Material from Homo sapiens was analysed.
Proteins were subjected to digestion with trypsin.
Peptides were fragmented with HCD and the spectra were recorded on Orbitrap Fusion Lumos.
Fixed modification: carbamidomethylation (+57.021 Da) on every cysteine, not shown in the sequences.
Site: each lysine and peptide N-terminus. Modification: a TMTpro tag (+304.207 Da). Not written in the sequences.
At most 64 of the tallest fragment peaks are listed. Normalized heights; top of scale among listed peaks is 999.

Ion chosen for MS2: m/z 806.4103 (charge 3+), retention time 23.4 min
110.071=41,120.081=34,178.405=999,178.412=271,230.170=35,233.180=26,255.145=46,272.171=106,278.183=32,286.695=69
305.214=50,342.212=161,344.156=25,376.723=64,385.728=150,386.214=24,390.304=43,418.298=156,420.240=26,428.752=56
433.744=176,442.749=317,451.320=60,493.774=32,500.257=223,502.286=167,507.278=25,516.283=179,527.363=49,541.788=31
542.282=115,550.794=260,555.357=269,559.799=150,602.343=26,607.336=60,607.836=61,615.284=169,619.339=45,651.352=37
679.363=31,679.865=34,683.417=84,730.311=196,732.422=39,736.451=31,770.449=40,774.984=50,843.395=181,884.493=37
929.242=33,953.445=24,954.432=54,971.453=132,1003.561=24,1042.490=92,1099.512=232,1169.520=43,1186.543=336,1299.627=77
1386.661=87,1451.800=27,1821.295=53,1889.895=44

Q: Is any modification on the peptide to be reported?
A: No, there is none to report.

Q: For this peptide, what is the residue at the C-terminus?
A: Arginine, symbol R.

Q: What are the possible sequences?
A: LHQSNFSLSGAQIDDNNPR
P(correct): 99%

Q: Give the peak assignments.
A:
mz,ion
110.071,imm. H
120.081,imm. F
255.145,y2-NH3
272.171,y2
278.183,b2++
305.214,tag ion
342.212,b3++
344.156,internal SGAQ
376.723,b4-H2O++
385.728,b4++
386.214,y3
390.304,a1
418.298,b1
433.744,b5-H2O++
442.749,b5++
500.257,y4
507.278,b6-H2O++
516.283,b6++
527.363,a2
550.794,b7-H2O++
555.357,b2
559.799,b7++
607.336,b8-H2O++
607.836,b8-H2O++ isotope
615.284,y5
679.363,b10-H2O++
679.865,b10-H2O++ isotope
683.417,b3
730.311,y6
770.449,b4
843.395,y7
884.493,b5
953.445,y8-H2O
954.432,y8-NH3
971.453,y8
1042.490,y9
1099.512,y10
1169.520,y11-NH3
1186.543,y11
1299.627,y12
1386.661,y13

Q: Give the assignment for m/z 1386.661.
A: At m/z 1386.661: y13, corresponding to the last 13 residues (SLSGAQIDDNNPR), charge 1+.